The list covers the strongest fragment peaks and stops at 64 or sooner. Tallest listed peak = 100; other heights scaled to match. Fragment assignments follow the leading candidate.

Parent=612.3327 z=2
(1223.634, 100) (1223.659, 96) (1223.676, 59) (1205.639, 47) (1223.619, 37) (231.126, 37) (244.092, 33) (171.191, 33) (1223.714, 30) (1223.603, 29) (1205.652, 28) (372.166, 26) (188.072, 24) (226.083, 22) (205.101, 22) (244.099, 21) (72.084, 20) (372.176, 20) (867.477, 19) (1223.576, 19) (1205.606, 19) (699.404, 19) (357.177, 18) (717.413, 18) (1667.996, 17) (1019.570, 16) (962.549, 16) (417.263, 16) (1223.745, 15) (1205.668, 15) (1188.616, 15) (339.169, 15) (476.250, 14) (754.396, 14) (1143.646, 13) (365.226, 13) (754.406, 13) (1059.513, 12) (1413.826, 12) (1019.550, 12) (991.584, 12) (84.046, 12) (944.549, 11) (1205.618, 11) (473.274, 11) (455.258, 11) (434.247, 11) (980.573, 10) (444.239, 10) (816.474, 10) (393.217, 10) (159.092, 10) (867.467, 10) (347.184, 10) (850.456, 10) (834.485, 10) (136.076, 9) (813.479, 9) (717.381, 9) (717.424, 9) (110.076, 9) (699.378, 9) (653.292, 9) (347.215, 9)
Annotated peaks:
84.05 → Imm-E-H2O
159.09 → Imm-W
205.10 → y1
226.08 → b2-H2O
244.09 → b2
339.17 → b3-H2O
357.18 → b3
372.17 → y3-H2O
434.25 → y7++
717.41 → b6-H2O
754.40 → y6
816.47 → b7-H2O
834.49 → b7
850.46 → y7-NH3
867.48 → y7
944.55 → b8-H2O
962.55 → b8
980.57 → y8
1019.57 → b9
1223.66 → parent
Possible identities:
- ENLIKHVQGW (near certain, 99%)
PTMs: none; Chemical formula: C56H86N16O15; Calculated mass: 1222.6459 Da; Bonds covered: 6 of 9; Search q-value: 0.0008; Protein: WW domain-containing adapter protein with coiled-coil (WAC, Q9BTA9); Taxon: Homo sapiens; Precursor neutral mass: 1222.651 Da

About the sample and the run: Organism(s): Homo sapiens. The study asks whether the peptide-editing chaperone tapasin focuses the MHC class I peptide repertoire toward high-affinity ligands. MHC class I peptides were eluted from 721.220 cells engineered to express tapasin and one of three closely related allomorphs: HLA-B*44:02 (tapasin dependent), HLA-B*44:05 (tapasin independent) or HLA-B*44:05 W147A (tapasin dependent). The peptides of each line were fractionated into pools and analysed by mass spectrometry. Conditions of this sample: strain: LCL 721.220; material: B-lymphoblast cell line; genotype: HLA-B*44:02 with tapasin; extract: MHC class I immunoaffinity purified peptides, acid eluted; fraction: 8. No protease was used to prepare these peptides. What were the spectra measured on? TripleTOF 5600.